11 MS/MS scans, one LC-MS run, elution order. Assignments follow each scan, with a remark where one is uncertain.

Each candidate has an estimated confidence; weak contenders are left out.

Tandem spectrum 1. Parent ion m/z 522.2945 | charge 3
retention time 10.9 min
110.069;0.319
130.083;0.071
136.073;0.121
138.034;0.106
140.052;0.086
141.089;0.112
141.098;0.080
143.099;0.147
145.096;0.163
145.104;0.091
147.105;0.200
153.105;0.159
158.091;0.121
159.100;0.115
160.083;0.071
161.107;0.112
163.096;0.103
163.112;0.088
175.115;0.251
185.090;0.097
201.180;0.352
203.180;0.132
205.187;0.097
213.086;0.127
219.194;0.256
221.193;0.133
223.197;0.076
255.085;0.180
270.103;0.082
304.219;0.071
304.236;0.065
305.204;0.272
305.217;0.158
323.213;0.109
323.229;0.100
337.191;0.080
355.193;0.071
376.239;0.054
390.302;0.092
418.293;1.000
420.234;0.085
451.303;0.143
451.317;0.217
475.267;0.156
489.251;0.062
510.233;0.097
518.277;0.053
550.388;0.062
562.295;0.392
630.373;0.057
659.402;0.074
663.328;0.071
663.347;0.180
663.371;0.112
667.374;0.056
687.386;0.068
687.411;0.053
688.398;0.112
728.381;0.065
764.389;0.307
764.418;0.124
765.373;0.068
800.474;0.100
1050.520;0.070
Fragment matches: 475.267 y4; 562.295 y5 +S; 663.347 y6 +T; 764.389 y7 +T; 418.293 b1 +(itraq8)-L; 630.373 b3 +PN(deam); 687.386 b4 +G; 800.474 b5 +I; 158.091 y1-NH3; 390.302 a1; 659.402 a4
Best match: (itraq8)-LPN(deam)GITTSAQTR at M+1, 85%
PTMs: an iTRAQ 8-plex tag on the N-terminus and deamidation on N3
Matched intensity: 29%
Cleavages seen: 7 of 11
Order taken from the database: P2-N3, A9-R12

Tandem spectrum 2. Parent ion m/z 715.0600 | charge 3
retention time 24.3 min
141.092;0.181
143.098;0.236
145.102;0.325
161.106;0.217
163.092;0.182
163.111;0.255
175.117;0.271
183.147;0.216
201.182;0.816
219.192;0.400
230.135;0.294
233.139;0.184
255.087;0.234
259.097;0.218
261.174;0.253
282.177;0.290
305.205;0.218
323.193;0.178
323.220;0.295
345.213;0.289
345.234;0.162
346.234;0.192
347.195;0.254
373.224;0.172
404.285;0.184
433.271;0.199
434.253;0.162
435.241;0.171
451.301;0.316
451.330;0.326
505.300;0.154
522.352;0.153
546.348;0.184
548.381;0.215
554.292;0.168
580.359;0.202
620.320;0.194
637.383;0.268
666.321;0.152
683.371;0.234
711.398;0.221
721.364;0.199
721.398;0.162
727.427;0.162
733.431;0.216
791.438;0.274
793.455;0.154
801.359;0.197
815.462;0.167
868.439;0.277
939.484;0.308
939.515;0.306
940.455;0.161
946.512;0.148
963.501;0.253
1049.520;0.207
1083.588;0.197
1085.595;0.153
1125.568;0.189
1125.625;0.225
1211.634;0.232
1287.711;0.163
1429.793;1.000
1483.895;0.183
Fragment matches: 434.253 b1 +(itraq8)-E; 505.300 b2 +A; 620.320 b3 +D; 721.364 b4 +T; 868.439 b5 +F; 939.484 b6 +A
Best match: (itraq8)-EADTFAPLAATNSVK(itraq8), 45%

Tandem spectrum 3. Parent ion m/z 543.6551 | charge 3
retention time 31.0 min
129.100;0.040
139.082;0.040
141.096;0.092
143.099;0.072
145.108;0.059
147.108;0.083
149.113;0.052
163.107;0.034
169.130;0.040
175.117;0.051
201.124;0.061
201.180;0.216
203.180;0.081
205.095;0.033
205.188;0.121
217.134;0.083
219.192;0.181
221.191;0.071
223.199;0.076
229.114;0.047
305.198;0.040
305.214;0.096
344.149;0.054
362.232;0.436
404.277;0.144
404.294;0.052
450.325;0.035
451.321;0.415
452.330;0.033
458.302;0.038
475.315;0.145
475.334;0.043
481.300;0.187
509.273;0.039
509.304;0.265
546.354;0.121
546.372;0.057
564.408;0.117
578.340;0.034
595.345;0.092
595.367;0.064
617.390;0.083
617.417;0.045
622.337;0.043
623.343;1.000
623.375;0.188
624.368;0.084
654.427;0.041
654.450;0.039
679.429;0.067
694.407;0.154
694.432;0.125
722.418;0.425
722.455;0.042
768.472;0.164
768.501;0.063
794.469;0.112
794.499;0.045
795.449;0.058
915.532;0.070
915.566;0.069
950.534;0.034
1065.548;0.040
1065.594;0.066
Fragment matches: 451.321 y1 +K(itraq8); 564.408 y2 +I; 679.429 y3 +N(deam); 794.469 y4 +D; 362.232 b1 +(itraq8)-G; 509.304 b2 +F; 623.343 b3 +N; 722.418 b4 +V; 950.534 b6 +ID; 1065.548 b7 +N(deam); 481.300 a2; 595.345 a3; 344.149 int IDN(deam); 305.214 whole tag
Best match: (itraq8)-GFNVIDN(deam)IK(itraq8), 95%
PTMs: an iTRAQ 8-plex tag on the N-terminus, deamidation on N7 and an iTRAQ 8-plex tag on K9
Error: +2.4 ppm
Matched intensity: 47%
Cleavages seen: 8 of 8
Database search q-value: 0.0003
Order taken from the database: none

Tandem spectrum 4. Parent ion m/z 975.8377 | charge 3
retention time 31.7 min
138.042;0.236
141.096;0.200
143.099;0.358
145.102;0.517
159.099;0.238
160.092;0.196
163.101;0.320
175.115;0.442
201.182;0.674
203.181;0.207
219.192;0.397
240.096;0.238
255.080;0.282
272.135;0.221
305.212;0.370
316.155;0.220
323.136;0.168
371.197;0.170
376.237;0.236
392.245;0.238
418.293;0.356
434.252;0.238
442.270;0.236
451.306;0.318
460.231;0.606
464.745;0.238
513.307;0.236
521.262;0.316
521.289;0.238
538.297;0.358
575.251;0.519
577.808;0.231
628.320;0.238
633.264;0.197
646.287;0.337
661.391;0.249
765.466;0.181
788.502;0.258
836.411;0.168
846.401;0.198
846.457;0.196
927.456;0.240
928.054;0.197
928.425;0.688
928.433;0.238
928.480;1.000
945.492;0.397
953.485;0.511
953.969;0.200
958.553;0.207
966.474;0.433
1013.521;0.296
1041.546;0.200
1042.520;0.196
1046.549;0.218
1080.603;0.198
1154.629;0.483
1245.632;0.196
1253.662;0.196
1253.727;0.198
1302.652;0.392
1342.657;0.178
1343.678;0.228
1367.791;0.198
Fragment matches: 460.231 y4; 575.251 y5 +N(deam); 646.287 y6 +A; 846.401 y8 +TV; 945.492 y9 +V; 1245.632 y12 +QAT; 1302.652 y13 +G; 836.411 y16^2+ +IQQ; 442.270 b1 +(itraq8)-H; 513.307 b2 +A; 928.433 b6; 1041.546 b7 +I; 521.262 b7^2+; 1154.629 b8 +L; 577.808 b8^2+; 1253.662 b9 +V; 272.135 y2-NH3; 927.456 y9-H2O; 1013.521 a7; 305.212 whole tag
Best match: (itraq8)-HADADNILVIQQGQATVTVAN(deam)GNNR at M+1, 80%

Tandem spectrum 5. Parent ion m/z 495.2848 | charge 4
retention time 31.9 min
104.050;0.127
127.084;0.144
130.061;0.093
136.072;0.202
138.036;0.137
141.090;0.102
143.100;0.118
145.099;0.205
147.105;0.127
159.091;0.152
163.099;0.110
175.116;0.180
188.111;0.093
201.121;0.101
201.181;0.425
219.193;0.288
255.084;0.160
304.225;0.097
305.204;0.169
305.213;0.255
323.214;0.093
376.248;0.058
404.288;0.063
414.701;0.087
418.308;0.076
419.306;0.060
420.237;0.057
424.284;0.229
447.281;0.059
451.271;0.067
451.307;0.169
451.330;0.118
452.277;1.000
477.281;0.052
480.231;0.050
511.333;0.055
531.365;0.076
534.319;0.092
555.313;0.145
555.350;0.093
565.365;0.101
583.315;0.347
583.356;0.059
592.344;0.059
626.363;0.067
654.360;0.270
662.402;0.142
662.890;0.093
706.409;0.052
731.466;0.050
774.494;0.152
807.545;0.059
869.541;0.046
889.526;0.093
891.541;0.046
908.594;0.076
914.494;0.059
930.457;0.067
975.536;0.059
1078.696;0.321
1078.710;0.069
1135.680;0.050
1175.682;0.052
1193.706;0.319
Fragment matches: 175.116 y1 +R; 807.545 y4 +SLK(itraq8); 908.594 y5 +T; 511.333 y6^2+ +L; 1078.696 y7 +G; 1193.706 y8 +N(deam); 662.890 y9^2+ +M; 452.277 b1 +(itraq8)-F; 583.315 b2 +M; 654.360 b3 +A; 891.541 y5-NH3; 1175.682 y8-H2O; 424.284 a1; 626.363 a3; 104.050 imm M; 305.213 whole tag
Best match: (itraq8)-FMAMN(deam)GLTSLK(itraq8)R, 60% / (itraq8)-FMAMNGLTSLK(itraq8)R at M+1, 30%
A deamidated peptide is hard to tell from a heavier isotope of the unmodified one.

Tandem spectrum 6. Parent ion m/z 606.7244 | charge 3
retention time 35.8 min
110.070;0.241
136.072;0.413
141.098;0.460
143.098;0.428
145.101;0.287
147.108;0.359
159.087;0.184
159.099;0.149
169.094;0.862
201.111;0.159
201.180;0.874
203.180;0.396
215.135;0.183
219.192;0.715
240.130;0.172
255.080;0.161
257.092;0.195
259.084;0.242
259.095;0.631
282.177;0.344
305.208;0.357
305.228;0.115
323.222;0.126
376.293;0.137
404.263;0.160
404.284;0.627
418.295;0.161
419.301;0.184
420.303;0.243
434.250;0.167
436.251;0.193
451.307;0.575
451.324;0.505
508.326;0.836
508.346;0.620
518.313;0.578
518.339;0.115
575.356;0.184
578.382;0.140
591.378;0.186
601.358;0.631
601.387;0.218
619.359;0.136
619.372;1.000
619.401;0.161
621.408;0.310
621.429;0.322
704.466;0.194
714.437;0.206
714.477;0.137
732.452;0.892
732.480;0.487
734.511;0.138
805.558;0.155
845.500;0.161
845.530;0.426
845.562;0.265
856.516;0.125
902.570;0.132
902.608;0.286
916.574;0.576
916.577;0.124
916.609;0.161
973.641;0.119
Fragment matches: 451.324 y1 +K(itraq8); 508.346 y2 +G; 621.429 y3 +I; 734.511 y4 +L; 805.558 y5 +A; 902.608 y6 +P; 973.641 y7 +A; 404.284 b1 +(itraq8)-V; 619.372 b3 +NT; 732.452 b4 +I; 845.530 b5 +I; 916.577 b6 +A; 601.358 b3-H2O; 714.437 b4-H2O; 376.293 a1; 591.378 a3; 704.466 a4
Best match: (itraq8)-VNTIIAPALIGK(itraq8), 99%
PTMs: an iTRAQ 8-plex tag on the N-terminus and an iTRAQ 8-plex tag on K12
Error: -4.7 ppm
Matched intensity: 31%
Cleavages seen: 10 of 11
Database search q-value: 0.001
Order taken from the database: N2-T3

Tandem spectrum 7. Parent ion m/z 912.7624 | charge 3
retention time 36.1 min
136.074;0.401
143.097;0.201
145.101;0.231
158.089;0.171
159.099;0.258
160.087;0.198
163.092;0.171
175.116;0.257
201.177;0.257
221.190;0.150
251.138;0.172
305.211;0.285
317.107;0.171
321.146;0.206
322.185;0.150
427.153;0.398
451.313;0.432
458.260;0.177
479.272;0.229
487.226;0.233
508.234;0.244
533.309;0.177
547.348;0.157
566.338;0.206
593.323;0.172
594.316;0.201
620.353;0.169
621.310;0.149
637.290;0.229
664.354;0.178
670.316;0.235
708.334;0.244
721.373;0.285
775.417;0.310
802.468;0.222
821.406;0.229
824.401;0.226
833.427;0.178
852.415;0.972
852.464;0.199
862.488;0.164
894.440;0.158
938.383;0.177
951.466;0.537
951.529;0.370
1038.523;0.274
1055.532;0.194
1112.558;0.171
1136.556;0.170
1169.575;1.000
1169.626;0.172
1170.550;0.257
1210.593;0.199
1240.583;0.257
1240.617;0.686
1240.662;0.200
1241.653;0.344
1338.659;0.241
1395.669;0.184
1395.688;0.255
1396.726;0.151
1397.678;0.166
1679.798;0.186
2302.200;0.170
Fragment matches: 175.116 y1 +R; 637.290 y5; 708.334 y6 +A; 821.406 y7 +L; 1055.532 y9 +YA; 1112.558 y10 +G; 1169.575 y11 +G; 1240.583 y12 +A; 479.272 b2 +(itraq8)-SS; 593.323 b3 +N; 664.354 b4 +A; 721.373 b5 +G; 852.415 b6 +M; 1038.523 b8 +VS; 1395.669 b13; 1679.798 b17; 317.107 int SGDG; 136.074 imm Y; 305.211 whole tag
Best match: (itraq8)-SSNAGMVSGDGAGVAGGYALAEFEGR at M+2, 99%
PTMs: an iTRAQ 8-plex tag on the N-terminus
Matched intensity: 36%
Cleavages seen: 15 of 25
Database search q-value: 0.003
Order taken from the database: S1-S2, V7-S8, G9-G13, Y18-A19, E22-G25

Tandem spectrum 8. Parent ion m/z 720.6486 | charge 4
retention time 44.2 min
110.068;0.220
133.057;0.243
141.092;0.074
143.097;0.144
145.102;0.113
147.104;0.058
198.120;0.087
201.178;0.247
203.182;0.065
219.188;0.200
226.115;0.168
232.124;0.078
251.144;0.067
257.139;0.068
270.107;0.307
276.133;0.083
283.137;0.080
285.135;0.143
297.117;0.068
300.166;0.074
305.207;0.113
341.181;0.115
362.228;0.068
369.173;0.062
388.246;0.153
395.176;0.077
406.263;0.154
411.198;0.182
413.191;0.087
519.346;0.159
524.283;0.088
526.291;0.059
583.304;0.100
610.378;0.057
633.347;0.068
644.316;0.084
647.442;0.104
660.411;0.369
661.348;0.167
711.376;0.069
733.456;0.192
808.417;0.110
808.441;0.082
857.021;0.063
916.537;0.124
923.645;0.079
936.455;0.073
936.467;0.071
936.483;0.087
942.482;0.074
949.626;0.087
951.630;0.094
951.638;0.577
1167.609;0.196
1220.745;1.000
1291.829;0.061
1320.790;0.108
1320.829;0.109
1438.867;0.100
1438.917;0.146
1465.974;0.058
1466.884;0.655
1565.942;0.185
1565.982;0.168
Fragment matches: 644.316 y5; 942.482 y8 +GQL; 1167.609 y10 +PQ; 406.263 b1 +(itraq8)-T; 519.346 b2 +L; 951.638 b3 +K(itraq8); 1220.745 b6 +PGD; 660.411 b7^2+ +V; 1466.884 b8 +F; 1565.942 b9 +V; 857.021 b10^2+ +F; 916.537 b19^3+; 923.645 a3; 270.107 int PGD; 411.198 int PQGQ; 413.191 int HFQ; 524.283 int PQGQL
Best match: (itraq8)-TLK(itraq8)PGDVFVFPQGQLHFQVN, 99%
PTMs: an iTRAQ 8-plex tag on the N-terminus and an iTRAQ 8-plex tag on K3
Error: -10.5 ppm
Matched intensity: 47%
Cleavages seen: 11 of 19
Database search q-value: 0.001
Order taken from the database: P4-D6, P11-Q12, G13-L15, H16-V19

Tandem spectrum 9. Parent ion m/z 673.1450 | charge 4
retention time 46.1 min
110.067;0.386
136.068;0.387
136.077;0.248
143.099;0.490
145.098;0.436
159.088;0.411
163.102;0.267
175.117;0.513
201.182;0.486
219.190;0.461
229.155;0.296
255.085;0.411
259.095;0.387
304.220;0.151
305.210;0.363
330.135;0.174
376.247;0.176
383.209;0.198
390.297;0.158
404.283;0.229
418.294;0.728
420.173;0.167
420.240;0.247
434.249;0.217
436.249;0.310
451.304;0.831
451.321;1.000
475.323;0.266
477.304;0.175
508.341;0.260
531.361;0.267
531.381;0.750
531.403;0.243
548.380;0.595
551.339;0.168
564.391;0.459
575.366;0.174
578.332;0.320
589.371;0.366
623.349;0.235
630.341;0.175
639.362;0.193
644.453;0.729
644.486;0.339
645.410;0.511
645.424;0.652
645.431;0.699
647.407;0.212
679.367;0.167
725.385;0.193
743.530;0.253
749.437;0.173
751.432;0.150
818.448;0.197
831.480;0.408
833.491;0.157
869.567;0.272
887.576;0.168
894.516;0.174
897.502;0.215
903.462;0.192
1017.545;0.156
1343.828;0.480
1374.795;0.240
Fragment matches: 451.321 y1 +K(itraq8); 548.380 y2 +P; 645.424 y3 +P; 418.294 b1 +(itraq8)-L; 531.381 b2 +I; 644.453 b3 +I; 743.530 b4 +V; 887.576 b6 +GS; 1374.795 b11; 869.567 b6-H2O; 390.297 a1; 305.210 whole tag
Best match: (itraq8)-LIIVGSITGN(deam)TNTLAGNVPPK(itraq8) at M+1, 40% / (itraq8)-LIIVGSITGNTN(deam)TLAGNVPPK(itraq8) at M+1, 30% / (itraq8)-LIIVGSITGN(deam)TN(deam)TLAGNVPPK(itraq8), 5% / (itraq8)-LIIVGSITGN(deam)TNTLAGN(deam)VPPK(itraq8), 5%

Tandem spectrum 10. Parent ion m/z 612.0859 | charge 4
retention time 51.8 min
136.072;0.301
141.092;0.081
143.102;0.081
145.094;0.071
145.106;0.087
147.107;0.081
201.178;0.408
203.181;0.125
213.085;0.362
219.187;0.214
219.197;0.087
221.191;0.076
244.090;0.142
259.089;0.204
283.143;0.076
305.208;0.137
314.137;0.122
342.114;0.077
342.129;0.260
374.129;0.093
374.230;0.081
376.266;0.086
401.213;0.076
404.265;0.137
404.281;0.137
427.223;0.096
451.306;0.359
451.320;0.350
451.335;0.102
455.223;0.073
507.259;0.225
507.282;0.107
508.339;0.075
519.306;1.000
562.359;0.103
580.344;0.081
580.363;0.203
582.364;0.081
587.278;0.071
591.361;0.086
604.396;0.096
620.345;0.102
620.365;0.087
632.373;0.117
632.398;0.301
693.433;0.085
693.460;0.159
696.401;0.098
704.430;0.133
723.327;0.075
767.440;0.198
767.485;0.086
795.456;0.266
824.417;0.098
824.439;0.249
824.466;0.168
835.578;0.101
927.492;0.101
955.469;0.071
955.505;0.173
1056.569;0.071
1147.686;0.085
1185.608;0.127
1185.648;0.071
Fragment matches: 451.320 y1 +K(itraq8); 580.363 y2 +E; 404.281 b1 +(itraq8)-V; 519.306 b2 +D; 632.398 b3 +I; 795.456 b4 +Y; 1056.569 b6 +FN; 1185.608 b7 +E; 562.359 y2-H2O; 604.396 a3
Best match: (itraq8)-VDIYFNEIPNEIIEK(itraq8) at M+1, 65% / (itraq8)-VDIYFNEIPN(deam)EIIEK(itraq8), 35%
A deamidated peptide is hard to tell from a heavier isotope of the unmodified one.

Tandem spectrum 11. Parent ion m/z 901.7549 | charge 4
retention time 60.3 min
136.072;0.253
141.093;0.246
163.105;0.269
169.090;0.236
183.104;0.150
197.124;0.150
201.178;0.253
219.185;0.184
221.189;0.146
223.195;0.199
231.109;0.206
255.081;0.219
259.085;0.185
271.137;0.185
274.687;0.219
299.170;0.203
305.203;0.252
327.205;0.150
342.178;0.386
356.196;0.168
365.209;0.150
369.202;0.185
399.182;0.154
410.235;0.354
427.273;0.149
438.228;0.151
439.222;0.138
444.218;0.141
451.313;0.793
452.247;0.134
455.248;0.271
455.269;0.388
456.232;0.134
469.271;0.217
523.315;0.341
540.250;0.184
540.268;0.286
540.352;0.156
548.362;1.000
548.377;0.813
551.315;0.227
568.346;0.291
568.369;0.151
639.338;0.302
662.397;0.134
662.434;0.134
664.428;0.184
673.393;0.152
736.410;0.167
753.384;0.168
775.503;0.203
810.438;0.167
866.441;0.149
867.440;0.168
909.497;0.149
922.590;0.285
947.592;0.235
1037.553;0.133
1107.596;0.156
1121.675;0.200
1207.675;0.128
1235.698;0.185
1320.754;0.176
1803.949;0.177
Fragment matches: 451.313 y1 +K(itraq8); 548.377 y2 +P; 274.687 y2^2+; 775.503 y4 +LN; 455.269 b5; 568.346 b6 +I; 1107.596 b11; 438.228 b5-NH3; 551.315 b6-NH3; 540.352 a6; 299.170 int NAI; 327.205 int VNI; 342.178 int GVNA; 540.268 int PAIEE; 639.338 int PAIEEV
Best match: IGVNAIPAIEEVNIFK(itraq8)DDVVIQFLNPK(itraq8), 60%

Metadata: Origin (species): Arachis hypogaea. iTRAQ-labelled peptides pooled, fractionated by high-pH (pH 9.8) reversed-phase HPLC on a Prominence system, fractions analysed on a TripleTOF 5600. Cleavage enzyme: trypsin. Measurements were performed with TripleTOF 5600 as the instrument.